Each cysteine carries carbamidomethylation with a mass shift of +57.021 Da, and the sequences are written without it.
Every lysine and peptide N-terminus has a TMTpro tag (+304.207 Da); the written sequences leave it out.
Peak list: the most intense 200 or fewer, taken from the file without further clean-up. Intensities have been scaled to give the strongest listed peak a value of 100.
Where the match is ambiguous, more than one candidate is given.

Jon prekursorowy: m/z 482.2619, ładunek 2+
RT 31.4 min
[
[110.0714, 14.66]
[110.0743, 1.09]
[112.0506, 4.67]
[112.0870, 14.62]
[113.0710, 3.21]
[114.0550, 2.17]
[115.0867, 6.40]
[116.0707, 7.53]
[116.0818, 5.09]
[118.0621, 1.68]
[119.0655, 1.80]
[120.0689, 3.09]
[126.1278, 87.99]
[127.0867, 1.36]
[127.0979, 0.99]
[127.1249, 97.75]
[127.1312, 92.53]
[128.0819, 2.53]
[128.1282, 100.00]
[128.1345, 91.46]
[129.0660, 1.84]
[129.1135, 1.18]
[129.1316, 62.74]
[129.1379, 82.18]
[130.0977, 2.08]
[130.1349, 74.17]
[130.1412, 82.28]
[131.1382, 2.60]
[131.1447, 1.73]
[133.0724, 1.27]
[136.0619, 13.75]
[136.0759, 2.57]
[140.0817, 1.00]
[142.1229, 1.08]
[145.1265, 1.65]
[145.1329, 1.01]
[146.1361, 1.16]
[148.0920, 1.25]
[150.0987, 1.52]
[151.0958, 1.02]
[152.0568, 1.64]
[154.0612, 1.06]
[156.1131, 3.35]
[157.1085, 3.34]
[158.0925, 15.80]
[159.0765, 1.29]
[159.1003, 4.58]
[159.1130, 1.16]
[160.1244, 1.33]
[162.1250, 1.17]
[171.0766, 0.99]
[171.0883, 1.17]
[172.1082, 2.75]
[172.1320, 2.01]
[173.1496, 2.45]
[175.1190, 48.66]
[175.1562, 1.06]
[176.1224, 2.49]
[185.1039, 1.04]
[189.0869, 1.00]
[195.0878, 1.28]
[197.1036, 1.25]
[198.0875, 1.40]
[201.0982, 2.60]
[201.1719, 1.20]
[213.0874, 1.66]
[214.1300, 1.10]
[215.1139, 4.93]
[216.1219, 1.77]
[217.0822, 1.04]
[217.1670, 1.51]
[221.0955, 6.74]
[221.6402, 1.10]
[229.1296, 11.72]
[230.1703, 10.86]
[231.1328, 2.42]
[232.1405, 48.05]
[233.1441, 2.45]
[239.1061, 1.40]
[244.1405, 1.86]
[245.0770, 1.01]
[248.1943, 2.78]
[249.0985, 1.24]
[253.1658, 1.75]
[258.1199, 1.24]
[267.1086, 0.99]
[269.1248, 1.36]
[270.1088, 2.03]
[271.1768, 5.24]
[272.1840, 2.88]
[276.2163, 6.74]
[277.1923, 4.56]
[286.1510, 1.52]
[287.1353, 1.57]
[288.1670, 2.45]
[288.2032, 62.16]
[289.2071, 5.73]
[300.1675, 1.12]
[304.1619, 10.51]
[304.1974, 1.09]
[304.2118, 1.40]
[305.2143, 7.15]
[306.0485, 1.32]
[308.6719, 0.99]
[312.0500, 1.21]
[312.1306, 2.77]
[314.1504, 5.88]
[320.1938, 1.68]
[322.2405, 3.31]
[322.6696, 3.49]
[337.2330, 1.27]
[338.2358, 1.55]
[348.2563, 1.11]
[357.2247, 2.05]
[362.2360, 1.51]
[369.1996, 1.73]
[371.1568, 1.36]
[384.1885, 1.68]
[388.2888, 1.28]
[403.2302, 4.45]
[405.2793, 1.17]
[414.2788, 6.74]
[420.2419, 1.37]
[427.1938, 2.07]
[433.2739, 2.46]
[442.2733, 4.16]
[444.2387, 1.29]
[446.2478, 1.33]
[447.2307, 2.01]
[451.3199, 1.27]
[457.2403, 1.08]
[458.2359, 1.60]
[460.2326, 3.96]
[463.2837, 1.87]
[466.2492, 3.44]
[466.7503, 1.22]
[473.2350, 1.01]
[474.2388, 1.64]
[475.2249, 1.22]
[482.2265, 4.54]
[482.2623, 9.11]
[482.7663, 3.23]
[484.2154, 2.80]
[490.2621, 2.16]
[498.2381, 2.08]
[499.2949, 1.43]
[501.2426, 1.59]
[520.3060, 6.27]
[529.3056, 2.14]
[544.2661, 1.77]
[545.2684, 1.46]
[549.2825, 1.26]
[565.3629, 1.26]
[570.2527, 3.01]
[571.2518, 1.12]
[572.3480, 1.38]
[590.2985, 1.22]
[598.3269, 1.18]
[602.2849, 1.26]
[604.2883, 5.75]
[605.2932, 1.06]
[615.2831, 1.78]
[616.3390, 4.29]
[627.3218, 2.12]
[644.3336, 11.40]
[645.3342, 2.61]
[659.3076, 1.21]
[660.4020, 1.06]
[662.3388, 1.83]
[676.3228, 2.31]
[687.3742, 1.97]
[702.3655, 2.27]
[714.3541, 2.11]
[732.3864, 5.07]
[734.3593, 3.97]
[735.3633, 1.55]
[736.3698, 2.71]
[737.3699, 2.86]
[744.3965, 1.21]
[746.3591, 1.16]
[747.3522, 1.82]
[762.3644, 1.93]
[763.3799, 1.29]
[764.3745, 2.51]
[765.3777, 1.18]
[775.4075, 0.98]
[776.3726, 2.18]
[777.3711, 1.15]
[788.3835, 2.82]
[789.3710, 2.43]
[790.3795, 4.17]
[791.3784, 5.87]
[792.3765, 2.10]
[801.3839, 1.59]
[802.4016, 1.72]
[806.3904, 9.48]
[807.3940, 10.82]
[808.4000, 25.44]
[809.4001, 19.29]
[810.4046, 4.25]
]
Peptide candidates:
1. GTGPDGR | fairly high
Chemical formula: C33[13C]7H67N11[15N]2O14; Backbone bonds with an ion: 5 of 6; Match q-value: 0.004; Taxon: Homo sapiens; Neutral mass: 962.509 Da; Residues the ladder does not order: P4-D5
Peak labels: y1 175.1190, y2 232.1405, y5 501.2426, y6 602.2849, b1 362.2360, b2 463.2837, b3 520.3060, b5 732.3864, y1-H2O 157.1085, y1-NH3 158.0925, y2-H2O 214.1300, y2-NH3 215.1139, y4-NH3 427.1938, y5-NH3 484.2154, p++ 482.2623, int GPD 270.1088, int TGPD 371.1568, Imm-R-NH3 112.0870, Imm-R 129.1135, whole tag 305.2143, tag reporter 126.1278, tag reporter 127.1249, tag reporter 127.1312, tag reporter 128.1282, tag reporter 128.1345, tag reporter 129.1316, tag reporter 129.1379, tag reporter 130.1349, tag reporter 130.1412, tag reporter 131.1382, tag reporter 131.1447, y1 isotope 176.1224, y2 isotope 233.1441, p++ isotope 482.7663

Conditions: The sample derives from Homo sapiens. The sample was digested using trypsin. Setup: Orbitrap Exploris 480, HCD.